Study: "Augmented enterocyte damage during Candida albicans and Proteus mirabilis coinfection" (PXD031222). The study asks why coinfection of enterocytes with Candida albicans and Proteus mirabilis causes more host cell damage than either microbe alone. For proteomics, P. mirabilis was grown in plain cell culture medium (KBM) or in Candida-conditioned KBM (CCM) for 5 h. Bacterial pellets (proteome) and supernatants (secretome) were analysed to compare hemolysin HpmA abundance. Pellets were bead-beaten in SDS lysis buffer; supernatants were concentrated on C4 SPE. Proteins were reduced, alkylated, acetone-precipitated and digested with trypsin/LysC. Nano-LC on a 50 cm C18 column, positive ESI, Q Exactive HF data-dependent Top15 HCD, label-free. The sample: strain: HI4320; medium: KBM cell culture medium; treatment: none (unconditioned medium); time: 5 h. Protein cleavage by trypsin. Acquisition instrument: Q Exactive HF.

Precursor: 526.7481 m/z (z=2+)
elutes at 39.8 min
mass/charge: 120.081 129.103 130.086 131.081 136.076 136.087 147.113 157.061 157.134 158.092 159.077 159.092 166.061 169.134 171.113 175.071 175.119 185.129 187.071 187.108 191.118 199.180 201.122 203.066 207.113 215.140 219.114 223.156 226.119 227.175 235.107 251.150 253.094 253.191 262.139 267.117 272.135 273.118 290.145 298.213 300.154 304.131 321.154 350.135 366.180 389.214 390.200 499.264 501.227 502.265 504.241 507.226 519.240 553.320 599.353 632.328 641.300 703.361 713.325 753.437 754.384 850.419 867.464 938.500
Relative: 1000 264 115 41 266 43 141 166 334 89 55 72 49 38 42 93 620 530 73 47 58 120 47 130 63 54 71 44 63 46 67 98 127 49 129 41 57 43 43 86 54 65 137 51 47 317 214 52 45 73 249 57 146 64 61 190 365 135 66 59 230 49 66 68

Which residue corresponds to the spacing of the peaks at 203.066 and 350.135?
The observed gap, 147.069, agrees with the residue mass of phenylalanine (F), 147.068.

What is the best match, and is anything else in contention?
SDFALEGADK
Chance of being right: 99%

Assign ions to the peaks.
Imm-F: 120.081
y1-H2O: 129.103
y4: 390.200
y6: 632.328
y5: 519.240
y1: 147.113
y7: 703.361
b2: 203.066
y2: 262.139
y1-NH3: 130.086
a2: 175.071
int LEG: 300.154
b3: 350.135
y8: 850.419
y5-H2O: 501.227
Likely interfering peptide: IALLHDVDR/2 at m/z 526.30, with y1 175.119, b2 185.129, y2 290.145, b3 298.213, y3 389.214, y4 504.241, y5 641.300, y6 754.384, y7 867.464, y8 938.500